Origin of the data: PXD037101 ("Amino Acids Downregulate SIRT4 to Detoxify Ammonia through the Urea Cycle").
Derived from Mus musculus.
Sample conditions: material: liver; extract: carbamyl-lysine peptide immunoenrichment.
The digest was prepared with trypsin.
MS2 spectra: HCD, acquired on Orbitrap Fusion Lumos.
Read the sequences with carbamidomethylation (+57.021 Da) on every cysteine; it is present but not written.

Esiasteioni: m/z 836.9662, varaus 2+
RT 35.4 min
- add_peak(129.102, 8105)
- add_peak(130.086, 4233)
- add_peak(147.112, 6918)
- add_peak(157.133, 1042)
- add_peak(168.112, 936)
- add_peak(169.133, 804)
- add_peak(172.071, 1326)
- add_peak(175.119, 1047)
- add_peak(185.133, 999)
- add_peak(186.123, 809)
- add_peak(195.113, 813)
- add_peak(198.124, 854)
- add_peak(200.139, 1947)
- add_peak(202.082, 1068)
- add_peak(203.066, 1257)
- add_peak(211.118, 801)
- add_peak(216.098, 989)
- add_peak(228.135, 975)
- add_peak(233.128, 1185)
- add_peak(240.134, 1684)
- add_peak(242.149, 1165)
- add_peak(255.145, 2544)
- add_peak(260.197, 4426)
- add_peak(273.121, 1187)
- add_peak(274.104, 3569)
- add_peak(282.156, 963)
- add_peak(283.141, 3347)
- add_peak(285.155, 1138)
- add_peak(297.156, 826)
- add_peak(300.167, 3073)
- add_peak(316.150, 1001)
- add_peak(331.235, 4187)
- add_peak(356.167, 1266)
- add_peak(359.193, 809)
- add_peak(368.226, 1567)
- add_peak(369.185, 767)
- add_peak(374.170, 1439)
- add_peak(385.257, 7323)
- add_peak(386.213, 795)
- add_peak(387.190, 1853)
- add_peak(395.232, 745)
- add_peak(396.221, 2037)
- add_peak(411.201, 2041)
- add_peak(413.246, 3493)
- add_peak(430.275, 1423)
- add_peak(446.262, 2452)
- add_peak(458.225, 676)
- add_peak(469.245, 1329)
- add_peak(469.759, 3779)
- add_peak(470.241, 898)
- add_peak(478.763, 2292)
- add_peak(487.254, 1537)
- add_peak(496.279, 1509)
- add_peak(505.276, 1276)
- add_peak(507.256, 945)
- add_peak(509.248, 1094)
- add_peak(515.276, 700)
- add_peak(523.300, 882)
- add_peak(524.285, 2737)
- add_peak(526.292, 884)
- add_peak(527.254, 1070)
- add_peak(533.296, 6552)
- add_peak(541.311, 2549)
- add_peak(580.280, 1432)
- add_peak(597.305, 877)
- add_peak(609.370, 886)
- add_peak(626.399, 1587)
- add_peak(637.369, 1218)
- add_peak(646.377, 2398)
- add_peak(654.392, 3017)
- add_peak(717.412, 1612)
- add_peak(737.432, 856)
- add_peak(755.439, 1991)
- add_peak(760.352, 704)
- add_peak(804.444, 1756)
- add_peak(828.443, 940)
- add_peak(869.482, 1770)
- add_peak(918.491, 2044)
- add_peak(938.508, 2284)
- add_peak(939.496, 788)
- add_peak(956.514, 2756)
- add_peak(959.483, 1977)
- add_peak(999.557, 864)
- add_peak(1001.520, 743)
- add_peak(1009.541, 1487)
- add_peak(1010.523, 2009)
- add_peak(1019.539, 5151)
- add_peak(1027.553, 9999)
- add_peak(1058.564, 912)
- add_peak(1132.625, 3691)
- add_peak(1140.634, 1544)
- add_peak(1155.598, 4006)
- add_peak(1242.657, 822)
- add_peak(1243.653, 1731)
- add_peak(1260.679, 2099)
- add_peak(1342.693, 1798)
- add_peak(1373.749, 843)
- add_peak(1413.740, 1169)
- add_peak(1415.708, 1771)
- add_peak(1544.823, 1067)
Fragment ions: y1 +K 147.112, y2 +L 260.197, y3 +A 331.235, y4 +D 446.262, y5 +S 533.296, y6 +I 646.377, y7 +A 717.412, y8 +S 804.444, y9 +N 918.491, y10 +T 1019.539, y11 +L 1132.625, y12 +Q 1260.679, y13 +I 1373.749, y15 +GN 1544.823, b2 +KG 186.123, b3 +N 300.167, b4 +I 413.246, b5 +Q 541.311, b6 +L 654.392, b7 +T 755.439, b8 +N 869.482, b9 +S 956.514, b9 2+ 478.763, b10 +A 1027.553, b11 +I 1140.634, b13 +SD 1342.693, b14 +A 1413.740, y1-H2O 129.102, y1-NH3 130.086, y5-H2O 515.276, y10-H2O 1001.520, y12-H2O 1242.657, y12-NH3 1243.653, b2-H2O 168.112, b3-H2O 282.156, b3-NH3 283.141, b4-NH3 396.221, b5-H2O 523.300, b5-NH3 524.285, b6-NH3 637.369, b7-H2O 737.432, b9-H2O 938.508, b9-NH3 939.496, b9-H2O 2+ 469.759, b9-NH3 2+ 470.241, b10-H2O 1009.541, b10-NH3 1010.523, b10-H2O 2+ 505.276, a4 385.257, a6 626.399, a10 999.557, precursor-NH3 2+ 828.443, int. GN 172.071, int. NI-CO 200.139, int. NS 202.082, int. SD 203.066, int. TN 216.098, int. NI 228.135, int. IQ 242.149, int. NSA 273.121, int. SDA 274.104, int. GNI 285.155, int. ISD 316.150, int. SAIS 359.193, int. TNSA 374.170, int. AISD 387.190
Proposed sequence: KGNIQLTNSAISDALK
Confidence in the match: 99%
Chemical formula: C71H125N21O25
Share of listed intensity explained: 78%
Backbone bonds with an ion: 15 of 15
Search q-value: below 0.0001
From protein: Interferon-inducible GTPase 1 (Iigp1, Q9QZ85)
Precursor neutral mass: 1671.918 Da
Order not shown by the fragments: none